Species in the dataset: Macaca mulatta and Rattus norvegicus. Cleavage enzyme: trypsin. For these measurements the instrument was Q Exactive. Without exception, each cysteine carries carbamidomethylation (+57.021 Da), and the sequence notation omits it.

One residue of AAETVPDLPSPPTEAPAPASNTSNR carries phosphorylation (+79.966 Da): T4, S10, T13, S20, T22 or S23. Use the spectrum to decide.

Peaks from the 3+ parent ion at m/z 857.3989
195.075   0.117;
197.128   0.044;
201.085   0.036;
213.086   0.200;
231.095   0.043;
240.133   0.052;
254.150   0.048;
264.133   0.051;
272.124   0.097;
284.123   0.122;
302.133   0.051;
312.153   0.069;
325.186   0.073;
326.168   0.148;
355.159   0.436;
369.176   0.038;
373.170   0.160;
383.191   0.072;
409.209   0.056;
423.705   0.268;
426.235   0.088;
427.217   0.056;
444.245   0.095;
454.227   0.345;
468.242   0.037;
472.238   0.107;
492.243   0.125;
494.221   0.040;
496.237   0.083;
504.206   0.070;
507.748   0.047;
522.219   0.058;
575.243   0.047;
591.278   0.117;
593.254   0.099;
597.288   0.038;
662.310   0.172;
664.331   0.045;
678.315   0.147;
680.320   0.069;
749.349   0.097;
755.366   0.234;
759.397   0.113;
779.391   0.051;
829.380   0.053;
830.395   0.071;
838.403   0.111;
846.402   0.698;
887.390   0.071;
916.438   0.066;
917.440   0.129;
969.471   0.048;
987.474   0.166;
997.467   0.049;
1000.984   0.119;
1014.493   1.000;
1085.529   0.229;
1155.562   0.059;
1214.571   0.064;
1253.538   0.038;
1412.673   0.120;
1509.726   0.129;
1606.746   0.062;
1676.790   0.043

Modification site S10, peptide AAETVPDLPS(ph)PPTEAPAPASNTSNR. Supporting ion data: y15^2+ at 755.366, y14 at 1412.673 and y15 at 1509.726. Fit: S10, not T13. On the basis of b4 at 373.170, b5 at 472.238 and y17^2+ at 887.390, the site that fits is S10, not T4. Agreement with y8^2+ at 423.705, y8 at 846.402 and y10 at 1014.493 is found for S10 but not for S20.

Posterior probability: 0.99
Marked peaks:
1014.493,y10
846.402,y8
355.159,b4-H2O
454.227,b5-H2O
423.705,y8^2+
755.366,y15^2+
1085.529,y11
213.086,int. PD
373.170,b4
326.168,int. PDL
678.315,y6
917.440,y9
1509.726,y15
284.123,int. AET-H2O
1412.673,y14
1000.984,y20-H3PO4^2+
591.278,y5
838.403,y17-H3PO4^2+
472.238,b5
749.349,y7
272.124,b3
444.245,a5
496.237,int. PPTEA
887.390,y17^2+
312.153,int. VPD
1214.571,y12
427.217,int. ETVP
829.380,y8-NH3
240.133,int. APA
779.391,b8-H2O
302.133,int. AET
997.467,y10-NH3
507.748,y10^2+
197.128,int. VP
231.095,int. ET
369.176,int. EAPA
201.085,int. AE